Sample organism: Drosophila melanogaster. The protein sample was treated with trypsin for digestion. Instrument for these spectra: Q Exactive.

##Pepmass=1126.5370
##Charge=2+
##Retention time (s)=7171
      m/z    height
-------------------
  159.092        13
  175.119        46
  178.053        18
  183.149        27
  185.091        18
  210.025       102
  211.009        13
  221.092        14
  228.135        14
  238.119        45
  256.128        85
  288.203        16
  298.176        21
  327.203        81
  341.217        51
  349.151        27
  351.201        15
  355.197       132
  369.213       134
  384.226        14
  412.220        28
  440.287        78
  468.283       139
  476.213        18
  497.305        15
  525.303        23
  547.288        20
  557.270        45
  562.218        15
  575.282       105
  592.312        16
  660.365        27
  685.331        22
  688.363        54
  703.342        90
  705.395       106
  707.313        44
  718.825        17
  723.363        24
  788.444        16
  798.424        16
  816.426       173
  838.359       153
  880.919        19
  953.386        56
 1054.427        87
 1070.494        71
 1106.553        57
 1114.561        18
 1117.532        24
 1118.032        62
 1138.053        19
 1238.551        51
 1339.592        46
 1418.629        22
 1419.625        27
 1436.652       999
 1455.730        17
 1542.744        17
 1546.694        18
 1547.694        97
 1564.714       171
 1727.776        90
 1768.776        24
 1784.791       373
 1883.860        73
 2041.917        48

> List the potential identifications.
IPSAVGYQPTLATDMGSMQER (prob. 99%)

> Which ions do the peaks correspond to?
1436.65  y13
1784.79  y16
816.43  b8
1564.71  y14
838.36  y7
468.28  b5
369.21  b4
355.20  PSAV internal
575.28  PSAVGY internal
1547.69  y14-NH3
1727.78  y15
1054.43  y9
256.13  PSA internal
440.29  a5
1883.86  y17
1118.03  precursor-NH3²⁺
953.39  y8
688.36  b7
341.22  a4
1238.55  y11
2041.92  y19
175.12  y1
1339.59  y12
238.12  PSA-H2O internal
707.31  y6
412.22  PSAVG internal
1419.63  y13-NH3
183.15  a2
349.15  GYQ internal
1117.53  precursor-H2O²⁺
525.30  b6
1418.63  y13-H2O
298.18  b3
185.09  PS internal
1546.69  y14-H2O
718.83  y13²⁺
798.42  b8-H2O
351.20  b4-H2O
497.31  a6
228.14  AVG internal
221.09  GY internal